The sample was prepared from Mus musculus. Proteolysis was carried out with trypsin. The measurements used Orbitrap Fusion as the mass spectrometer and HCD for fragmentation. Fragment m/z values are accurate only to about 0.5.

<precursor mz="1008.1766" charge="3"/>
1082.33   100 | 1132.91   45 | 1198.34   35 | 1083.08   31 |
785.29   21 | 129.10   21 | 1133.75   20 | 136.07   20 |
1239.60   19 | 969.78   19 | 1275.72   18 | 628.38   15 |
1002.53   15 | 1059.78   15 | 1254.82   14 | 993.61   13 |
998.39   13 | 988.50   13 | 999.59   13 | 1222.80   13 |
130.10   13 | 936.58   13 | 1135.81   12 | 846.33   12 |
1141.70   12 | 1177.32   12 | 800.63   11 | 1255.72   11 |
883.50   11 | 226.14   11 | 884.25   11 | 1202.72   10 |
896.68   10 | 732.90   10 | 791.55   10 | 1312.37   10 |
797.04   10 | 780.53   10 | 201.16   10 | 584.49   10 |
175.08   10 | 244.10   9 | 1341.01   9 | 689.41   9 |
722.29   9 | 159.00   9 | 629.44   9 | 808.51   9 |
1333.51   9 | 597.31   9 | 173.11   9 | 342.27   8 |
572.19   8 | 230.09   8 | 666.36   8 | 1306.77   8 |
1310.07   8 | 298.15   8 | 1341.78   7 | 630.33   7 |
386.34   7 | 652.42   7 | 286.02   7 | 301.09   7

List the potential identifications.
1) VDQGDLMTPQFTPYYVAPQVLEAQRR: confident

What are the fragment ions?
136.07: Imm-Y
175.08: y1
584.49: y10(2+)
628.38: b6
797.04: y13(2+)
969.78: y16(2+)
1002.53: parent-H2O(3+)
1082.33: y18(2+)
1132.91: y19(2+)
1198.34: y20(2+)
1254.82: y21(2+)
1312.37: y22(2+)
1333.51: b12
1341.01: y23(2+)

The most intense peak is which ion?
The ion y18(2+) gives the peak at m/z 1082.33; it corresponds to the last 18 residues (PQFTPYYVAPQVLEAQRR), charge 2+.